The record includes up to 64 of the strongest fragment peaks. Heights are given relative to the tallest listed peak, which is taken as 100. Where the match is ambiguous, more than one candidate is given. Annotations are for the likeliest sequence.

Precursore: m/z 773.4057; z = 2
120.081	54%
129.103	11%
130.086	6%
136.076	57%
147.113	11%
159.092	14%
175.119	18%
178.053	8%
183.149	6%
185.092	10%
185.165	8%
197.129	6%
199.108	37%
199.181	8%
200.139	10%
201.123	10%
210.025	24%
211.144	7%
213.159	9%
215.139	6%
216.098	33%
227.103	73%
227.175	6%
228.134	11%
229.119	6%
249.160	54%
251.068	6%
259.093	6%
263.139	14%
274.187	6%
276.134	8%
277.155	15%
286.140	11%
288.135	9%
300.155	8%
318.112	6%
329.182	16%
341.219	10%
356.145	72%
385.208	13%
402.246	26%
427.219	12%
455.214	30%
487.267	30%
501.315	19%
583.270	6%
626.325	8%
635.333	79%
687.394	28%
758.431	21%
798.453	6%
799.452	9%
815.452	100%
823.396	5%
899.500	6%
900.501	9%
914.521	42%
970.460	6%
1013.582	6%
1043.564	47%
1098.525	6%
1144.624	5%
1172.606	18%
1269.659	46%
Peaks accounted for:
imm Y	136.076
imm W	159.092
y1+	175.119
int. LP-CO	183.149
int. PE-CO	199.108
int. EV-CO	201.123
int. LP	211.144
int. PE	227.103
int. VGA	228.134
int. EV	229.119
a2+	249.160
int. EE	259.093
y2+	274.187
b2+	277.155
int. EVG	286.140
int. PEE	356.145
y4+	402.246
int. PEEV	455.214
y5+	501.315
int. PEEVGA	583.270
y12-H2O++	626.325
y12++	635.333
y6+	687.394
y7+	758.431
y8+	815.452
y9+	914.521
y10+	1043.564
y11+	1172.606
y12+	1269.659
Proposed sequence: YLPEEVGAWVGAVR
Conf.: very strong, 99%
PTMs: none
Precursor mass error: -1.2 ppm
Backbone bonds with an ion: 11 of 13
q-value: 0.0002
Measured neutral mass: 1544.797 Da
Likely also present: TNLAMITPTIPGWK (2+), giving y1+ 147.113, b2+ 216.098, b3+ 329.182, y4+ 487.267, y7+ 798.453, y8+ 899.500

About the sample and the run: The origin of the sample is Porites lobata. Conditions of this sample: material: coral fragment; extract: host S9 post-mitochondrial protein fraction, tryptic digest. The peptides come from proteins digested with trypsin. Spectra were recorded on Q Exactive using HCD fragmentation.